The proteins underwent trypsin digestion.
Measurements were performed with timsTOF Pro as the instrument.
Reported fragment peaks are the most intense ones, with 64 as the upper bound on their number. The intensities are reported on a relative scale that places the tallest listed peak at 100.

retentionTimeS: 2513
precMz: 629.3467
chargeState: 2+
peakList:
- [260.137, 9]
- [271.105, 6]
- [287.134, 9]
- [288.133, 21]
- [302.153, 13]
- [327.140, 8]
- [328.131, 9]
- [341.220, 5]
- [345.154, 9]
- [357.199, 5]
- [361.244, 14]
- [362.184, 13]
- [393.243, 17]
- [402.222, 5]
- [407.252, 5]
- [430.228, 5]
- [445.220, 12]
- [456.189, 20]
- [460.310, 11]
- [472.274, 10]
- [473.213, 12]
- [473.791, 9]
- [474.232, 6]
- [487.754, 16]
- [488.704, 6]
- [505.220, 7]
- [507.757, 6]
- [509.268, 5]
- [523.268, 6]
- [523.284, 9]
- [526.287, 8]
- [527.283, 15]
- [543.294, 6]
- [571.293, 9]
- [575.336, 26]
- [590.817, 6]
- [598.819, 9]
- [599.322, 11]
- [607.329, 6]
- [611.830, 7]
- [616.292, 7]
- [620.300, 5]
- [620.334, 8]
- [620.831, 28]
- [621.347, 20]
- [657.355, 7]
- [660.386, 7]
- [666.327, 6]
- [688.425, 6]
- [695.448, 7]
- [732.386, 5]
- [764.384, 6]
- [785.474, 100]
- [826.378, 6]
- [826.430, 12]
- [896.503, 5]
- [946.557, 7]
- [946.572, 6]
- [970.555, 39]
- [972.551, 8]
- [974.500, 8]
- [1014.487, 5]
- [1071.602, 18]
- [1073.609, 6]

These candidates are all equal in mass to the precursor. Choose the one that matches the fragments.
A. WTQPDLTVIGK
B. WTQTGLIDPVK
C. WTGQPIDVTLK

C fits best. Tally of matched b and y ions: 3 for A, 3 for B and 11 for C.

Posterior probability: 0.99
Identified fragments: 785.474 [y7], 970.555 [y9], 620.831 [prec-NH3++], 575.336 [y5], 288.133 [b2], 456.189 [b4-NH3], 1071.602 [y10], 393.243 [y7++], 361.244 [y3], 473.213 [b4], 445.220 [a4], 460.310 [y4], 287.134 [int. TGQ], 345.154 [b3], 260.137 [a2], 526.287 [int. PIDVT], 327.140 [b3-H2O], 620.334 [prec-H2O++], 666.327 [b6-NH3], 688.425 [y6], 896.503 [y8-NH3]